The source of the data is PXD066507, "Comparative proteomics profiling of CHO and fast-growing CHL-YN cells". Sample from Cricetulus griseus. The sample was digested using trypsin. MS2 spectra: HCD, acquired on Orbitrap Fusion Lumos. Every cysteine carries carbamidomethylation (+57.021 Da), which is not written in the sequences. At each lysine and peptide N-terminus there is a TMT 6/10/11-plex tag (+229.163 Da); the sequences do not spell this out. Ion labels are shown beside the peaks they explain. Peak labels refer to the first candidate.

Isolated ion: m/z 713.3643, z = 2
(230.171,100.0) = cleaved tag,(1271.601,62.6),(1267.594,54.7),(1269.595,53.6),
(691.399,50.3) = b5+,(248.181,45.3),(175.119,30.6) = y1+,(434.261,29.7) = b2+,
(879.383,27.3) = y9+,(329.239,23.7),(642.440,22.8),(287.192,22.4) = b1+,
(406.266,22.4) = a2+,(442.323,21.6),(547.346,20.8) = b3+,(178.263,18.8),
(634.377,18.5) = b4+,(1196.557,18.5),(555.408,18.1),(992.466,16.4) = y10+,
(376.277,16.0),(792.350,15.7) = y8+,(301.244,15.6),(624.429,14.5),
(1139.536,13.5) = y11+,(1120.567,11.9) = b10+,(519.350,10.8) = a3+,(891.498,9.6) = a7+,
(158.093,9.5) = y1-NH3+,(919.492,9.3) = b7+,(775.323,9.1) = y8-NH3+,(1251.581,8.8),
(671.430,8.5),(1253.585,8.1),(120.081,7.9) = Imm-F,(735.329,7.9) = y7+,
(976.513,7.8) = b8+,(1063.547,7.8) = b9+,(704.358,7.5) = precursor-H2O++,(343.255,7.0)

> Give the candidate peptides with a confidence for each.
GFLSGPMGSGMR 0.99

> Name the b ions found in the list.
b1, b2, b3, b4, b5, b7, b8, b9 and b10.